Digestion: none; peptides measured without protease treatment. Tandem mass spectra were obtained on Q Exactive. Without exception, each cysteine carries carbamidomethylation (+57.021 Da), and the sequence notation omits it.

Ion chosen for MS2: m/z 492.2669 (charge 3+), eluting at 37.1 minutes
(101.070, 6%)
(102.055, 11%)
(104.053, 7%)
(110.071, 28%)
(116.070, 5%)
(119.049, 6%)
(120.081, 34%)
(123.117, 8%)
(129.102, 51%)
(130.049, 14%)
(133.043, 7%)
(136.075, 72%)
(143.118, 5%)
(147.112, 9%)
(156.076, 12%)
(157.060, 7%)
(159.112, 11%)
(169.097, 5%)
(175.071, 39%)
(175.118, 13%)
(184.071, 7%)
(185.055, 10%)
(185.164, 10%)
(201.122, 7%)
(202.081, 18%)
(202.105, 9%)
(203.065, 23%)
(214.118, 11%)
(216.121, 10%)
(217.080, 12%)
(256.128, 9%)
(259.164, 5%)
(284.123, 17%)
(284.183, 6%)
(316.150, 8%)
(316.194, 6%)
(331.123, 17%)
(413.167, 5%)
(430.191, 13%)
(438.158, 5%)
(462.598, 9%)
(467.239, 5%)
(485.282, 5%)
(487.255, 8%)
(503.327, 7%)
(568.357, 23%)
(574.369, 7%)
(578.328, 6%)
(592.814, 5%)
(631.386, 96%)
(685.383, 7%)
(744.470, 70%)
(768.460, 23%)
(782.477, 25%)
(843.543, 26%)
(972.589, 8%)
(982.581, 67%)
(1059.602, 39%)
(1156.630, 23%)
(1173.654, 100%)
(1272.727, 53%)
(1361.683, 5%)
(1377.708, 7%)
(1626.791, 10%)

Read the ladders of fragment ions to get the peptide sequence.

Since the precursor at m/z 492.2669 has charge 3+, its neutral mass is 1473.779 Da.

y ladder (C-terminus first), start = water + proton (19.018):
y1 147.112: +128.094 = K
y 503.327: +356.215 = residues not identified by this step
y 574.369: +71.042 = A
y 631.386: +57.017 = G
y 744.470: +113.084 = L/I
y 843.543: +99.073 = V
y 972.589: +129.046 = E
y 1059.602: +87.013 = S
y 1173.654: +114.052 = N
y 1272.727: +99.073 = V
Last y ion to whole peptide (MH+): 202.06 = a gap consistent with A + M, or D + S

So far the sequence reads <202.06>VNSEVLGA<356.215>K, with masses in place of the unread parts. Read L as L or I.

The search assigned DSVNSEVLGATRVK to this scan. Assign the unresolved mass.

The gap of 202.06 is DS, calculated 202.059.
The gap of 356.215 is TRV, calculated 356.217.
Whole peptide: calculated 1473.779 Da, measured 1473.779.

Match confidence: firm, 99%
Ion assignments: 102.055: Imm-E; 129.102: y1-H2O; 147.112: y1; 175.071: a2; 184.071: int(NS-H2O); 185.055: b2-H2O; 202.081: int(NS); 203.065: b2; 214.118: int(VN); 217.080: int(SE); 284.123: b3-H2O; 316.150: int(SEV); 316.194: y6++; 331.123: int(NSE); 430.191: int(VNSE); 503.327: y4; 574.369: y5; 578.328: y11-H2O++; 631.386: y6; 744.470: y7; 843.543: y8; 972.589: y9; 1059.602: y10; 1156.630: y11-NH3; 1173.654: y11; 1272.727: y12